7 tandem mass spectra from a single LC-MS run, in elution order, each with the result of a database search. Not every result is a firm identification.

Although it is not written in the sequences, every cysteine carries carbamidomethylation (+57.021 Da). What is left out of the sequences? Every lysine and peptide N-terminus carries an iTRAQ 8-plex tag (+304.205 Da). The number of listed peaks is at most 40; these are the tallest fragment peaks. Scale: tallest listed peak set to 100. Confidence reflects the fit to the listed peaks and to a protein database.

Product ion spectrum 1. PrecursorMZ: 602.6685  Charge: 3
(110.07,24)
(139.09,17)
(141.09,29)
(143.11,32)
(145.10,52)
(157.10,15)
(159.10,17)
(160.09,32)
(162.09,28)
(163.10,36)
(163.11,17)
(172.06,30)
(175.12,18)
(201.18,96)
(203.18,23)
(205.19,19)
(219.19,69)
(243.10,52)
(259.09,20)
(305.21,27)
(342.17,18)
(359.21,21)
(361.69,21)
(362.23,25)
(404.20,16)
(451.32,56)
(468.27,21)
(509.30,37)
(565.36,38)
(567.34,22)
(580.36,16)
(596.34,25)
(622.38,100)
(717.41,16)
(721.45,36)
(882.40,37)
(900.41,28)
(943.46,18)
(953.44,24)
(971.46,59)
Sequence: GFSCGSAIVGGGK picked at isotope +1
Reliability: almost certain
Chemical formula: C64[13C]14H129N21[15N]2O23S
Bond coverage: 8 of 12
Source protein: Keratin, type II cytoskeletal 4 (KRT4, P19013)
Position in protein: 14-26
Order not fixed by the main ion series: C4-A7
Fragment assignments: 622.38 [y4], 971.46 [b7], 451.32 [y1], 565.36 [y3], 509.30 [b2], 882.40 [b6-H2O], 721.45 [y5], 305.21 [intact tag], 362.23 [b1], 596.34 [b3], 953.44 [b7-H2O], 943.46 [a7]

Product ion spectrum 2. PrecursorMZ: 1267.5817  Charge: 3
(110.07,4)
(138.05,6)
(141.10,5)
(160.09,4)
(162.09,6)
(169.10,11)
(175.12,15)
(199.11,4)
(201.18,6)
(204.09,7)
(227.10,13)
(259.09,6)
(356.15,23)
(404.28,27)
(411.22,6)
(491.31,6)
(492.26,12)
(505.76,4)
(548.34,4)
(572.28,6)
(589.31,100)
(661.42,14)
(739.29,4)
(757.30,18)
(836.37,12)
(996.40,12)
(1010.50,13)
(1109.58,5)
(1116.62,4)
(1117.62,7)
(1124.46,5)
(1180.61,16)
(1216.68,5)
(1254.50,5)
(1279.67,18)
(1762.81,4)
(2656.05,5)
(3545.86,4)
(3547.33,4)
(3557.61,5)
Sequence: VSGISM[+15.9949]DVAVPEETGQDPALEVEQCSCPPGYR picked at isotope +3
Reliability: about even
Alternative assignments: VSGISM[+15.9949]DVAVPEETGQ[+0.9840]DPALEVEQCSCPPGYR picked at isotope +2 - about even
Source protein: Basement membrane-specific heparan sulfate proteoglycan core protein (HSPG2, P98160)
Position in protein: 1102-1133
Fragment assignments (best match): 589.31 [y5], 404.28 [b1], 356.15 [int. PEE], 1279.67 [b10], 1180.61 [b9], 175.12 [y1], 661.42 [b4], 1010.50 [b7], 227.10 [int. PE], 836.37 [y7], 492.26 [y4], 996.40 [y8], 169.10 [int. PA], 1117.62 [b9-CH4SO iso1], 491.31 [b2], 259.09 [int. EE], 411.22 [int. PALE], 572.28 [y5-NH3], 1124.46 [y9], 141.10 [int. PA-CO], 1109.58 [b8], 1762.81 [y15], 548.34 [b3], 1116.62 [b9-CH4SO], 199.11 [int. PE-CO]

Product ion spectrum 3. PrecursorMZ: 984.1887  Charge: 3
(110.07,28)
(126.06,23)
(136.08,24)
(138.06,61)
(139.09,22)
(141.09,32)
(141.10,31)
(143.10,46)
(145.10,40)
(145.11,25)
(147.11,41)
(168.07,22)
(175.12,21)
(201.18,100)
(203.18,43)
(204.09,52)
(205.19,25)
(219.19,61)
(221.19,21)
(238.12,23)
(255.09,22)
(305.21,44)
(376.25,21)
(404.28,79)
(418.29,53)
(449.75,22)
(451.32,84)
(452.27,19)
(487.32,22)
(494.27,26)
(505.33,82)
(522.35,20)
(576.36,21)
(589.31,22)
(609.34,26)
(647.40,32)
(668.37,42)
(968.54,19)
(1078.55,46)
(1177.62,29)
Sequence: VTPGSTCAVFGLGGVGLSAVM[+15.9949]GCK picked at isotope +1
Reliability: highly likely
Chemical formula: C113[13C]14H213N33[15N]2O38S3
Bond coverage: 6 of 23
Order not fixed by the main ion series: P3-A8, F10-M21, G22-C23
Fragment assignments: 451.32 [y1], 505.33 [b2], 404.28 [b1], 1078.55 [b8], 305.21 [intact tag], 668.37 [y3], 1177.62 [b9], 487.32 [b2-H2O]

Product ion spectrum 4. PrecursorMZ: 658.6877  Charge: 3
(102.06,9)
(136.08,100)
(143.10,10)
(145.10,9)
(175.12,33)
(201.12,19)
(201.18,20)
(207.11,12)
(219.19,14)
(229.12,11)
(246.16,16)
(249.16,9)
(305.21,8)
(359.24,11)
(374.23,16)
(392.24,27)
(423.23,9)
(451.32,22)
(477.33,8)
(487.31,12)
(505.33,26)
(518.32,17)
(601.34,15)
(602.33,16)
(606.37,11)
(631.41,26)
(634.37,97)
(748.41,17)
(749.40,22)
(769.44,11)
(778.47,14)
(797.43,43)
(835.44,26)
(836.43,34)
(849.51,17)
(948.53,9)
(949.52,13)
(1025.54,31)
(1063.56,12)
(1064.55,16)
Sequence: SLEYLDLSFNQIAR picked at isotope +1
Reliability: more likely than not
Fragment assignments: 136.08 [Y immonium], 634.37 [b3], 797.43 [b4], 175.12 [y1], 1025.54 [b6], 392.24 [b1], 505.33 [b2], 835.44 [y7], 201.12 [int. LS], 748.41 [y6], 246.16 [y2], 601.34 [y5], 487.31 [b2-H2O], 1063.56 [y9], 606.37 [a3], 359.24 [y3], 769.44 [a4], 948.53 [y8], 102.06 [E immonium], 477.33 [a2], 305.21 [intact tag]

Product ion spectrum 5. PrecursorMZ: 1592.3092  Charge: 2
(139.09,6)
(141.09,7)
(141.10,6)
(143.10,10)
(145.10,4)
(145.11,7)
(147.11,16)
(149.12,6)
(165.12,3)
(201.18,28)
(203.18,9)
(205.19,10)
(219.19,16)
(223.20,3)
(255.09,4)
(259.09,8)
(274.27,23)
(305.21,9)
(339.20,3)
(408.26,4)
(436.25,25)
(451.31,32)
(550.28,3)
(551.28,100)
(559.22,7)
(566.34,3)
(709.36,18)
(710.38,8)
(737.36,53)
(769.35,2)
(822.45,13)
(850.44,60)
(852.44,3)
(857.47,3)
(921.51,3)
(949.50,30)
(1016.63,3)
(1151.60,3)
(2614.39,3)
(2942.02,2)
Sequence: MDWLVPATCEPIQSVFFFSGDK picked at isotope +1
Reliability: highly likely
Chemical formula: C133[13C]14H220N32[15N]2O40S2
Bond coverage: 9 of 21
Source protein: Vitronectin (VTN, P04004)
Position in protein: 422-443
Order not fixed by the main ion series: P6-V15, F18-G20
Fragment assignments: 551.28 [b2], 850.44 [b4], 737.36 [b3], 451.31 [y1], 949.50 [b5], 436.25 [b1], 709.36 [a3], 822.45 [a4], 305.21 [intact tag], 559.22 [int. PATCE], 408.26 [a1], 339.20 [int. PIQ], 1151.60 [y7], 921.51 [a5], 857.47 [y5], 566.34 [y2]

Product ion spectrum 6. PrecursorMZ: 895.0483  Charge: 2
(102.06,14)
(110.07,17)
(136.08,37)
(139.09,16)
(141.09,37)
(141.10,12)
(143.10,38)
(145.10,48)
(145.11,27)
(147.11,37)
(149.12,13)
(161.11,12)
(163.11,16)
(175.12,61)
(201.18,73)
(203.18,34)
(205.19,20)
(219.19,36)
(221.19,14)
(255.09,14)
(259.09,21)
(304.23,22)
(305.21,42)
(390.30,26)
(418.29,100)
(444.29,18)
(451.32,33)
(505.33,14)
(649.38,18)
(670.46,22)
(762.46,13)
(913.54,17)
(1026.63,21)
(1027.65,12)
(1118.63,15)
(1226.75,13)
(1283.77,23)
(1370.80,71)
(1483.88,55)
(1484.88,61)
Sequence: ISGSILNELIGLVR picked at isotope +1
Reliability: almost certain
Chemical formula: C73[13C]7H142N21[15N]O23
Bond coverage: 9 of 13
Source protein: Cullin-associated NEDD8-dissociated protein 1 (CAND1, Q86VP6)
Position in protein: 730-743
Order not fixed by the main ion series: N7-E8, G11-V13
Fragment assignments: 418.29 [b1], 1370.80 [y13], 175.12 [y1], 390.30 [a1], 1283.77 [y12], 670.46 [y6], 1026.63 [y9], 444.29 [y4], 649.38 [b4], 913.54 [y8], 1118.63 [b8], 102.06 [E immonium], 505.33 [b2], 762.46 [b5], 1226.75 [y11]

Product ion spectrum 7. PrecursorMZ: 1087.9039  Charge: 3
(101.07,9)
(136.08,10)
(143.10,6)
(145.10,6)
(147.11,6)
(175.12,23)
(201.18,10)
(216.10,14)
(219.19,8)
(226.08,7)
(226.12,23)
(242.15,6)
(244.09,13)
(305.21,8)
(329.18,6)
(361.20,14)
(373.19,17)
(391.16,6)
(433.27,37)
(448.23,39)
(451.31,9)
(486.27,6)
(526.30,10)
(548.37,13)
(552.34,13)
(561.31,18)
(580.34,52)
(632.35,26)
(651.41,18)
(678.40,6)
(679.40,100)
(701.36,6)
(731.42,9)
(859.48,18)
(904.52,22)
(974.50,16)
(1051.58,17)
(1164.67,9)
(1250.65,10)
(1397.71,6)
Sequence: QFVPQFISQLQNEFYLDQVALSWR picked at isotope +1
Reliability: highly likely
Alternative assignments: QFVPQFISQLQN[+0.9840]EFYLDQVALSWR - less likely
Chemical formula: C146[13C]7H226N37[15N]O41
Bond coverage: 16 of 23
Source protein: Collagen alpha-2(VI) chain (COL6A2, P12110)
Position in protein: 72-95
Order not fixed by the main ion series: P4-Q5, S8-E13, Y15-L16
Fragment assignments (best match): 679.40 [b3], 580.34 [b2], 448.23 [y3], 433.27 [b1], 632.35 [y5], 175.12 [y1], 226.12 [int. PQ], 904.52 [b5], 651.41 [a3], 561.31 [y4], 859.48 [y7], 373.19 [int. PQF], 1051.58 [b6], 974.50 [y8], 361.20 [y2], 216.10 [int. SQ], 552.34 [a2], 244.09 [int. NE], 136.08 [Y immonium], 1250.65 [y10], 101.07 [Q immonium], 731.42 [y6], 1164.67 [b7], 226.08 [int. NE-H2O], 1397.71 [y11], 329.18 [int. ISQ], 391.16 [int. NEF], 242.15 [int. QL], 701.36 [int. PQFISQ], 486.27 [int. PQFI]

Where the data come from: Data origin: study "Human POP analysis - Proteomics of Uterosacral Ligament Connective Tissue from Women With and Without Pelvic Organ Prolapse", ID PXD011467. Organism: Homo sapiens. Recorded for this sample: material: uterosacral ligament connective tissue. The digestion used trypsin. Tandem mass spectra were obtained on Q Exactive.